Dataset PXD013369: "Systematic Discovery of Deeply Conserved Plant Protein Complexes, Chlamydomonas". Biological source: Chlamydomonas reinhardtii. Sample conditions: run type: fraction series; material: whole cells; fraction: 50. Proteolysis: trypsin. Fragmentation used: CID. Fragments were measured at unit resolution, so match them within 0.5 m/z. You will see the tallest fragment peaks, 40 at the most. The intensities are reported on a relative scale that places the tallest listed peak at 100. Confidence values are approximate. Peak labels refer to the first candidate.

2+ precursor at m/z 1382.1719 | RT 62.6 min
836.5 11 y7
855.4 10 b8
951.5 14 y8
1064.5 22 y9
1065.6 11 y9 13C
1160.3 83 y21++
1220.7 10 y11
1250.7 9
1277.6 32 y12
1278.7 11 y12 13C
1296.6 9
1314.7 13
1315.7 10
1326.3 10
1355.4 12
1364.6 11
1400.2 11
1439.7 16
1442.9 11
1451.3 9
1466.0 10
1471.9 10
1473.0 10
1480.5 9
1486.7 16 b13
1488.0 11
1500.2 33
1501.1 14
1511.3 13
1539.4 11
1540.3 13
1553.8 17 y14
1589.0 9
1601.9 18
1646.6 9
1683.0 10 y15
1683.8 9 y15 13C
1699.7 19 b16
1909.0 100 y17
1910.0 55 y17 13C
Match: SDELPLAEPEEYLGGVLDFTGELNR
P(correct): 90%
Chemical formula: C122H187N29O44
Calculated mass: 2762.3287 Da
Error: +0.2 ppm
Explained intensity: 60%
Cleavages seen: 9 of 24
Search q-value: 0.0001
Species: Chlamydomonas reinhardtii
Precursor neutral mass: 2762.329 Da
Order not fixed by the main ion series: S1-L4, P5-E8, P9-E10, Y12-L13, G15-V16, F19-R25